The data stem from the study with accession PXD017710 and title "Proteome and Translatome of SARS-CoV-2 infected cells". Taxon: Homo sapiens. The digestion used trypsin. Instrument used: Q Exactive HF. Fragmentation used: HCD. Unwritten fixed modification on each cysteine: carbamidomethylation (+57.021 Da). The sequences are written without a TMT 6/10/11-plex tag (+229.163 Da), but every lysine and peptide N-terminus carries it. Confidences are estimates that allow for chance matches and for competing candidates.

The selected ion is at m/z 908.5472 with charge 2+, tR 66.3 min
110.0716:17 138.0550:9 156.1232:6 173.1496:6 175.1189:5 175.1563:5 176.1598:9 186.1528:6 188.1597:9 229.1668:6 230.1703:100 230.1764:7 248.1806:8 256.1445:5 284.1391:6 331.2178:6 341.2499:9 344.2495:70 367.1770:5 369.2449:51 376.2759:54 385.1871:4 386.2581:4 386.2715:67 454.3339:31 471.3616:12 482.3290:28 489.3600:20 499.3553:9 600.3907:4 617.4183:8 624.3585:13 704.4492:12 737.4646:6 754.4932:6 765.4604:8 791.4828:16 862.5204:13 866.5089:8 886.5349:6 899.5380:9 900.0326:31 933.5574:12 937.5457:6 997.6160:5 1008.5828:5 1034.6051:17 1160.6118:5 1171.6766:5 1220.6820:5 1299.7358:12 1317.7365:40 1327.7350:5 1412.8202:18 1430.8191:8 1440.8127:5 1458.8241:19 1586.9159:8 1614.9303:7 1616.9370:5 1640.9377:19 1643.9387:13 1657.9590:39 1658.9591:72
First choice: RIPWTAASSQLK
Confidence: high, 99%
Modifications: only the fixed ones; Chemical formula: C77[13C]8H140N20[15N]2O21; Theoretical neutral mass: 1815.0772 Da; Error: +1.4 ppm; Share of listed intensity explained: 53%; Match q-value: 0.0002; Source protein: SRA stem-loop-interacting RNA-binding protein, mitochondrial (SLIRP, Q9GZT3); Position in protein: 25-36; Organism: Homo sapiens; Residues the ladder does not order: none
Fragment ions: {"376.2759": "y(1)", "489.3600": "y(2)", "617.4183": "y(3)", "704.4492": "y(4)", "791.4828": "y(5)", "862.5204": "y(6)", "933.5574": "y(7)", "1034.6051": "y(8)", "1220.6820": "y(9)", "1317.7365": "y(10)", "1430.8191": "y(11)", "386.2715": "b(1)", "499.3553": "b(2)", "1327.7350": "b(10)", "1440.8127": "b(11)", "600.3907": "y(3)-NH3", "1299.7358": "y(10)-H2O", "1412.8202": "y(11)-H2O", "482.3290": "b(2)-NH3", "765.4604": "b(4)-NH3", "866.5089": "b(5)-NH3", "937.5457": "b(6)-NH3", "1008.5828": "b(7)-NH3", "471.3616": "a(2)", "899.5380": "parent-H2O 2+", "900.0326": "parent-NH3 2+", "256.1445": "int PW-CO", "284.1391": "int PW", "367.1770": "int PWT-H2O", "385.1871": "int PWT", "230.1703": "intact tag"}